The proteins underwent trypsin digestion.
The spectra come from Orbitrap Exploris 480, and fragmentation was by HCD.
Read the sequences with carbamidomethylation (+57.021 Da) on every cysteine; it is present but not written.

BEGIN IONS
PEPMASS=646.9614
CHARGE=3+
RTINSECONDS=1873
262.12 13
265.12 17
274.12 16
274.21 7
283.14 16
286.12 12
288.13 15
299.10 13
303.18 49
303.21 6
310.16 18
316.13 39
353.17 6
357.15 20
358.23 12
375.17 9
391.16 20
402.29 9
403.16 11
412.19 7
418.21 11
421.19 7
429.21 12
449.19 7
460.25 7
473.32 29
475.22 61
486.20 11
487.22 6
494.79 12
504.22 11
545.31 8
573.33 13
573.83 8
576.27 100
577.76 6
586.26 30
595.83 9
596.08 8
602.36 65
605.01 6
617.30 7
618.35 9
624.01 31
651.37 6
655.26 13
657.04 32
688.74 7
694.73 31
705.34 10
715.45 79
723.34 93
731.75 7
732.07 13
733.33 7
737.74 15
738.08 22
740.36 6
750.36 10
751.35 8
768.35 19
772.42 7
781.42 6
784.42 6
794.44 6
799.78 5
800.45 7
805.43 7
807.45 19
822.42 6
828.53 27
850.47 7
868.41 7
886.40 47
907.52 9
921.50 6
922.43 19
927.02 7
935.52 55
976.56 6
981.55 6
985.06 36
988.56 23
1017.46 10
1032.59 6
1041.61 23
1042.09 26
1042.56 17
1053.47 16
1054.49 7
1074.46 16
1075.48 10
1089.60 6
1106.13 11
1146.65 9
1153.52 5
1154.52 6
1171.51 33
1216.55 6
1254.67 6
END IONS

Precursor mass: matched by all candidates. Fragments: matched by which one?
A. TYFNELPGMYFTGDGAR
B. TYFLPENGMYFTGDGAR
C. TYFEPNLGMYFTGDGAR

Answer: A, TYFNELPGMYFTGDGAR. Count of matched b and y ions: 17 for A, 13 for B and 13 for C.

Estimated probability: 0.99
Peak assignments:
y3: 303.18
y4: 418.21
y5: 475.22
y6: 576.27
y7: 723.34
y8: 886.40
y9: 1017.46
y10: 1074.46
y11: 1171.51
y11^2+: 586.26
b2: 265.12
b3: 412.19
b5: 655.26
b6: 768.35
b8: 922.43
b9: 1053.47
b10: 1216.55
y7-H2O: 705.34
y7-H2O^2+: 353.17
y8-H2O: 868.41
y11-H2O: 1153.52
b6-H2O: 750.36
a6: 740.36
internal PGM: 286.12
internal FNE: 391.16
y11-H2O 13C: 1154.52
Likely also present: TSWELVGIRPTQAGTCIIEAVKR (4+, m/z 647.10): y2 303.21, b3 375.17, y4 473.32, y5 602.36, y6 715.45, y7 828.53, y8 988.56, b9 1042.56, y9 1089.60